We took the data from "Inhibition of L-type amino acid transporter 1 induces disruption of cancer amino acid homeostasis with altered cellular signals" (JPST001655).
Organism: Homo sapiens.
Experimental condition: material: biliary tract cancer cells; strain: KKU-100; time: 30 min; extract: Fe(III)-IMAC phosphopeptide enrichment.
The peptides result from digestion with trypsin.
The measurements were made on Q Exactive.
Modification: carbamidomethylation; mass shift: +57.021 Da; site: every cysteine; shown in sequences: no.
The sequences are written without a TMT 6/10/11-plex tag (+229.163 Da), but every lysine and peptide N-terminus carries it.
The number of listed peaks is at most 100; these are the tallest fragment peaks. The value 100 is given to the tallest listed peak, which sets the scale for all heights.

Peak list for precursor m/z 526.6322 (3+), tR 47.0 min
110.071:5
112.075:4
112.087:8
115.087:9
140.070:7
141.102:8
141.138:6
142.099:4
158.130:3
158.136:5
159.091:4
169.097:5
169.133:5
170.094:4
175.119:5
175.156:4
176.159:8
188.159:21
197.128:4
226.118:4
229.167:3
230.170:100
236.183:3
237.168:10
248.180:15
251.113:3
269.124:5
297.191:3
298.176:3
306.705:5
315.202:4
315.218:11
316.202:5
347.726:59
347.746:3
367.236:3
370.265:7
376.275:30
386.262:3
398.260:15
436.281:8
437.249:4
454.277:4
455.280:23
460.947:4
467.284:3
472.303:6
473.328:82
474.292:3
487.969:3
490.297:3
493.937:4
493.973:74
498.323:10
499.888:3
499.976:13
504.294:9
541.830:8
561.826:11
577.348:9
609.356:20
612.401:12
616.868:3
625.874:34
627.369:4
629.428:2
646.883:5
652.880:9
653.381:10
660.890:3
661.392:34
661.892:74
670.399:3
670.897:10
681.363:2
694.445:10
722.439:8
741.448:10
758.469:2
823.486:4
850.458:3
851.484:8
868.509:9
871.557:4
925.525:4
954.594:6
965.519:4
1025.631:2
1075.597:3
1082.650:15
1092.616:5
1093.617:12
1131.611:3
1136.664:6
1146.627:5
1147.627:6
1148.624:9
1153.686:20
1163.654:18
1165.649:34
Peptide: PAGAT[Phospho]LERPK - near certain
Modified residues: phosphorylation on T5
Formula: C61[13C]8H119N16[15N]2O21P
Intensity explained: 45%
Protein: Receptor tyrosine-protein kinase erbB-2 (ERBB2, P04626)
Taxon: Homo sapiens
Fragment annotation:
230.170	cleaved tag
473.328	y2
493.973	prec-H3PO4^3
376.275	y1
455.280	b3
1153.686	y9-H3PO4
609.356	b5-H3PO4
1082.650	y8-H3PO4
398.260	b2
612.401	y3-NH3
315.218	y3^2
237.168	y2^2
741.448	y4-NH3
577.348	y9-H3PO4^2
504.294	b8-H3PO4^2
112.087	immonium R-NH3
851.484	b7-H3PO4
436.281	y5^2
541.830	y8-H3PO4^2
722.439	b6-H3PO4
370.265	a2
954.594	y6-H3PO4
306.705	y3-NH3^2
871.557	y5
1025.631	y7-H3PO4
629.428	y3
758.469	y4